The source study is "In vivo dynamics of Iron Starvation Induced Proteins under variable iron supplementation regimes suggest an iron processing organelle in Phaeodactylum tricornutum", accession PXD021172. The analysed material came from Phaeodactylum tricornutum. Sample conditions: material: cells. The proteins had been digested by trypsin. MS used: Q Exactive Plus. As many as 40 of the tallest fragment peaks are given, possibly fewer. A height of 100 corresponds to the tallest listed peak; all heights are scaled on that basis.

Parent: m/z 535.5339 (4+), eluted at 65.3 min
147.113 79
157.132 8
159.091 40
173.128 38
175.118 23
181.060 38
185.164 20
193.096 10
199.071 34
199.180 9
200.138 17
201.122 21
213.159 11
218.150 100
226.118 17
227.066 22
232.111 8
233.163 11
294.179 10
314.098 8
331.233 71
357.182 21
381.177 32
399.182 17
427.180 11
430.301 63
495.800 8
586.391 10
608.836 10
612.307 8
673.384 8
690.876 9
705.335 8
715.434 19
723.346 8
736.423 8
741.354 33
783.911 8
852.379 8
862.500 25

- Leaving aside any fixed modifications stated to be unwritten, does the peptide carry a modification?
  Modifications to report: none.

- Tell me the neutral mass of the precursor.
  Result 2138.106 Da; calc: (m/z − 1.00728) × 4.

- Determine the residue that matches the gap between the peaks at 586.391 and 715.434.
  Subtraction gives 129.043, which matches the residue mass of glutamate (E) (129.043).

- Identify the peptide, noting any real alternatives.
  EDSIKWFQDKFEGVVLAK
Certainty: 99%

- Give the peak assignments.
  y1 (147.113); Imm-W (159.091); int. VL-CO (185.164); y2-H2O (200.138); y2-NH3 (201.122); int. VL (213.159); y2 (218.150); b2-H2O (227.066); b3-H2O (314.098); y3 (331.233); b4-H2O (427.180); y4 (430.301); y9^2 (495.800); y6 (586.391); y11-NH3^2 (608.836); y12^2 (690.876); y7 (715.434); b6-H2O (741.354); y13^2 (783.911); y8 (862.500)

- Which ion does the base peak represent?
  The signal at m/z 218.150 corresponds to y2, namely the last 2 residues (AK), charge 1+.

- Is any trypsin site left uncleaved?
  Missed sites: 2, after K5 and K10.